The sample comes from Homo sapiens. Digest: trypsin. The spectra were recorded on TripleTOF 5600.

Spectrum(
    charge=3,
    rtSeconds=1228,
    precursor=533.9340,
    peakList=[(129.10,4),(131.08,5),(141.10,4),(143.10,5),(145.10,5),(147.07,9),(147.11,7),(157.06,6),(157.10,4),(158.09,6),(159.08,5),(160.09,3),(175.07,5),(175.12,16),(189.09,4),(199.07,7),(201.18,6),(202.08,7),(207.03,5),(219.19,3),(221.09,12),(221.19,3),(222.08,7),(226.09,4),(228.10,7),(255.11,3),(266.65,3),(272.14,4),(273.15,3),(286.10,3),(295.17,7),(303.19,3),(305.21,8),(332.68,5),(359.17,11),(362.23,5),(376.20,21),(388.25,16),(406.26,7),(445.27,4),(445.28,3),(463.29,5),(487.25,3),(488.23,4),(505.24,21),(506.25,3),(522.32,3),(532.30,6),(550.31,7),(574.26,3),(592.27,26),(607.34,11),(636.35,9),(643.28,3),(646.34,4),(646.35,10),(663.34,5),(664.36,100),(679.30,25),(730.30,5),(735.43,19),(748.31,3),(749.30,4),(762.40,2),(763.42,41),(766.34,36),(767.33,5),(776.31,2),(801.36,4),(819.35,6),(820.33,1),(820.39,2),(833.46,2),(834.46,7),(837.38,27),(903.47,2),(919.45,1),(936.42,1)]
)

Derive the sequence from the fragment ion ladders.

Neutral precursor mass: 1598.780 Da, from m/z 533.9340 at charge 3+.

For the y series, read from the C-terminus and start from water plus a proton (19.018):
y1 175.12: +156.10 = R
y3 376.20: +201.08 = possibly N + S
y4 505.24: +129.04 = E
y5 592.27: +87.03 = S
y6 679.30: +87.03 = S
y7 766.34: +87.04 = S
y8 837.38: +71.04 = A
Between the last y ion and the whole peptide (MH+): 762.41 = a gap of unknown composition

b series, N-terminal residue first, counted from a proton (1.007):
b1 406.26: +405.25 = T with the terminal +304.21
b3 550.31: +144.05 = possibly G + S
b4 607.34: +57.03 = G
b5 664.36: +57.02 = G
b6 763.42: +99.06 = V
b7 834.46: +71.04 = A

Putting the steps together: (itraq8)-T[gap 144.05]GGVASSSE[gap 201.08]R. This is not a full sequence.

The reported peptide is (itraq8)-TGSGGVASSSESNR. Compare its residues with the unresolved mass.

The gap of 144.05 is GS, calculated 144.053.
The gap of 201.08 is SN, calculated 201.075.
Its calculated mass is 1598.780 Da, and the precursor gives 1598.780.

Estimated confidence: 99%
Interpreted peaks:
157.06	internal SS-H2O
159.08	internal AS
175.07	internal SS
175.12	y1
202.08	internal SN
272.14	y2-NH3
305.21	tag ion
359.17	y3-NH3
376.20	y3
406.26	b1
445.27	b2-H2O
488.23	y10-H2O^2
505.24	y4
522.32	a3
532.30	b3-H2O
550.31	b3
574.26	y5-H2O
592.27	y5
607.34	b4
646.35	b5-H2O
664.36	b5
679.30	y6
735.43	a6
748.31	y7-H2O
749.30	y7-NH3
763.42	b6
766.34	y7
819.35	y8-H2O
820.33	y8-NH3
834.46	b7
837.38	y8
903.47	b8-H2O
936.42	y9